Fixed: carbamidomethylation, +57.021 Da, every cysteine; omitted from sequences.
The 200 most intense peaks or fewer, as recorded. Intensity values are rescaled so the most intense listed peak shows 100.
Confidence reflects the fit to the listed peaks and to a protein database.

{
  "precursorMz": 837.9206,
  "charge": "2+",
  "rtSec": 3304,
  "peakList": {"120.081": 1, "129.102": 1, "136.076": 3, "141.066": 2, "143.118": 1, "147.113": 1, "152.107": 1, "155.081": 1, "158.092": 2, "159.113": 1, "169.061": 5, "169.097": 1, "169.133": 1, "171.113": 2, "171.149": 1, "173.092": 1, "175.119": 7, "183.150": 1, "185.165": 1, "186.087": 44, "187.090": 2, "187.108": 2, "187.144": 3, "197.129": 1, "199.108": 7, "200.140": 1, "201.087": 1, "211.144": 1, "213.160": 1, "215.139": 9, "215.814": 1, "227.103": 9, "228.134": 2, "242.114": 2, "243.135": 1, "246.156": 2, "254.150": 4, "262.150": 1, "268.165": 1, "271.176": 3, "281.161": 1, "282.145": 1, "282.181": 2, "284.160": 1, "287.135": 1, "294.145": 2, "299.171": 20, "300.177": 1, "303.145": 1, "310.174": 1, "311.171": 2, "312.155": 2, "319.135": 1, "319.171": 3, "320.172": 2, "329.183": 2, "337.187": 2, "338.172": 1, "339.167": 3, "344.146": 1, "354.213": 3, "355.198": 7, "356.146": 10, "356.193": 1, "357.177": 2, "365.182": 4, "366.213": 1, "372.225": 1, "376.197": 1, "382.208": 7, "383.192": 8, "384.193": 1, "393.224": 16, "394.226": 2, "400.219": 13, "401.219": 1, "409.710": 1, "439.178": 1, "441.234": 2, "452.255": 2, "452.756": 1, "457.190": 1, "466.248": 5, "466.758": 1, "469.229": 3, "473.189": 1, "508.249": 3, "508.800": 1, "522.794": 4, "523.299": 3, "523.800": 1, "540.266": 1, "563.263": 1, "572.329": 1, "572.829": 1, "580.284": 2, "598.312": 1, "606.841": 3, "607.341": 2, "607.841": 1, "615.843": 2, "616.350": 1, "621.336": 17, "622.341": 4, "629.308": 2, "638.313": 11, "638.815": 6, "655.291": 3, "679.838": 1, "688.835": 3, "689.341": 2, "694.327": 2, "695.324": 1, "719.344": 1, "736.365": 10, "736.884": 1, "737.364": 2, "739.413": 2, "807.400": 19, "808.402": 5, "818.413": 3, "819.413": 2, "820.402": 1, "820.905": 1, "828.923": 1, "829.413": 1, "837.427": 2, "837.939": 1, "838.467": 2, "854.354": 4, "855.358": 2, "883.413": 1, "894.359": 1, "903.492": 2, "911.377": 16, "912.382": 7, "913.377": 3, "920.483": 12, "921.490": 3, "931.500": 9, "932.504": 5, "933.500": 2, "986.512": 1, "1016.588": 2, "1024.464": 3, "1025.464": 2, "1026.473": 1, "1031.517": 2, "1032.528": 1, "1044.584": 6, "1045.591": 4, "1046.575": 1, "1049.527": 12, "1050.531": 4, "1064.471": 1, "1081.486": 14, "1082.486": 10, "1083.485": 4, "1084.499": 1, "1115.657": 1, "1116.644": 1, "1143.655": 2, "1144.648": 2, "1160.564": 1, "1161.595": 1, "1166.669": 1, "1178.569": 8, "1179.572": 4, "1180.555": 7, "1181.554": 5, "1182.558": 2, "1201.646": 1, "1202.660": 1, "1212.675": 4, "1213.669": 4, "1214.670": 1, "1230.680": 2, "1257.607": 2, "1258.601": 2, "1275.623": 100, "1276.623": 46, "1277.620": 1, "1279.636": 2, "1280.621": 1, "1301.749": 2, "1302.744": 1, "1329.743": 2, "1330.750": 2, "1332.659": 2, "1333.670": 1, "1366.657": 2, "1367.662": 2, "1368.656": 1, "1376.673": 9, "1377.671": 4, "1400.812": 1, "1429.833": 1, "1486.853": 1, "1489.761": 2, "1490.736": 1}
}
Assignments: 175.12 is y1, 246.16 is y2, 393.22 is y3, 508.25 is y4, 621.34 is y5, 736.37 is y6, 807.40 is y7, 920.48 is y8, 1049.53 is y9, 1178.57 is y10, 1275.62 is y11, 638.31 is y11²⁺, 1376.67 is y12, 688.84 is y12²⁺, 1489.76 is y13, 186.09 is b2, 299.17 is b3, 400.22 is b4, 376.20 is y3-NH3, 1031.52 is y9-H2O, 1160.56 is y10-H2O, 1257.61 is y11-H2O, 1258.60 is y11-NH3, 629.31 is y11-H2O²⁺, 679.84 is y12-H2O²⁺, 169.06 is b2-NH3, 281.16 is b3-H2O, 282.15 is b3-NH3, 382.21 is b4-H2O, 383.19 is b4-NH3, 158.09 is a2, 271.18 is a3, 372.23 is a4, 828.92 is prec-H2O²⁺, 829.41 is prec-NH3²⁺, 171.11 is int(TP-CO), 187.14 is int(LT-CO), 197.13 is int(LT-H2O), 199.11 is int(TP), 200.14 is int(NL-CO), 215.14 is int(LT), 227.10 is int(PE), 228.13 is int(NL), 243.14 is int(EI), 311.17 is int(NLT-H2O), 329.18 is int(NLT), 344.15 is int(DLD), 356.15 is int(PEE), 441.23 is int(LTPE), 457.19 is int(TPEE), 469.23 is int(PEEI), 540.27 is int(PEEIA), 655.29 is int(PEEIAD), 120.08 is imm(F), 187.09 is b2 13C, 300.18 is b3 13C, 384.19 is b4-NH3 13C, 394.23 is y3 13C, 401.22 is b4 13C, 622.34 is y5 13C, 638.82 is y11²⁺ 13C, 689.34 is y12²⁺ 13C, 737.36 is y6 13C, 808.40 is y7 13C, 921.49 is y8 13C, 1032.53 is y9-H2O 13C, 1050.53 is y9 13C, 1179.57 is y10 13C, 1276.62 is y11 13C, 1277.62 is y11 13C2, 1377.67 is y12 13C
Peptide call: ANLTPEEIADLDFAR
Confidence: 99%
Mods: none
Calculated monoisotopic mass: 1673.8261 Da
Intensity explained: 65%
Bond coverage: 13 of 14
Protein: Epoxide hydrolase (FRAAL3740, Q0RJC9)
Species: Frankia alni
Observed mass: 1673.827 Da
Order not fixed by the main ion series: A1-N2

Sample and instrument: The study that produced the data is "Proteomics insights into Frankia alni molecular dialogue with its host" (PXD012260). Sample origin: Frankia alni ACN14a. Recorded for this sample: strain: ACN14a. For digestion, trypsin was used. Instrument used: Q Exactive.